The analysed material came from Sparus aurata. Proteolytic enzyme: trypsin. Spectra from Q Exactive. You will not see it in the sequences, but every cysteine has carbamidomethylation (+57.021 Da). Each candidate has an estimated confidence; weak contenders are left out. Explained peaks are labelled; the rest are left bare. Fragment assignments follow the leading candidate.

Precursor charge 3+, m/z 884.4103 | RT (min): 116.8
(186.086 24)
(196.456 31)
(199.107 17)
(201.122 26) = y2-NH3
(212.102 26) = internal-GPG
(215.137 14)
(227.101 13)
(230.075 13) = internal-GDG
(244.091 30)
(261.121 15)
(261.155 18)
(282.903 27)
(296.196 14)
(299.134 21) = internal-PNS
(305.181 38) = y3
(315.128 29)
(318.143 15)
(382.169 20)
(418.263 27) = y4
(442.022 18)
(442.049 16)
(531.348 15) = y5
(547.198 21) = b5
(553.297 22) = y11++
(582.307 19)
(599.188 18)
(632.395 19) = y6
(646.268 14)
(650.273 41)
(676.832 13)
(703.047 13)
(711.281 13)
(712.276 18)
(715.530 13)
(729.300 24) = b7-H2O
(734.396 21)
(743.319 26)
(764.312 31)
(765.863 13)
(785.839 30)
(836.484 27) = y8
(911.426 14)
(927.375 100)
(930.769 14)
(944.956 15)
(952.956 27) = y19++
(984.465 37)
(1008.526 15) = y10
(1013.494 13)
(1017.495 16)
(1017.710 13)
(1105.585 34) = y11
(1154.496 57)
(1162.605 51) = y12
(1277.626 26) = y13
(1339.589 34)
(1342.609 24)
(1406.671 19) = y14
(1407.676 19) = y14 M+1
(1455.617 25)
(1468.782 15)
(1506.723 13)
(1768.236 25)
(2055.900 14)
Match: STDNESIPNSTVEDGPGDGFTILSAK
Confidence in the match: probable
Mods: none
Calculated monoisotopic mass: 2650.2246 Da
Backbone bonds with an ion: 12 of 25
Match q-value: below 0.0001
Protein: MacroH2A.2 histone (MACROH2A2, A0A671UF79)
Location: 179-204
Taxon: Sparus aurata
Precursor neutral mass: 2650.209 Da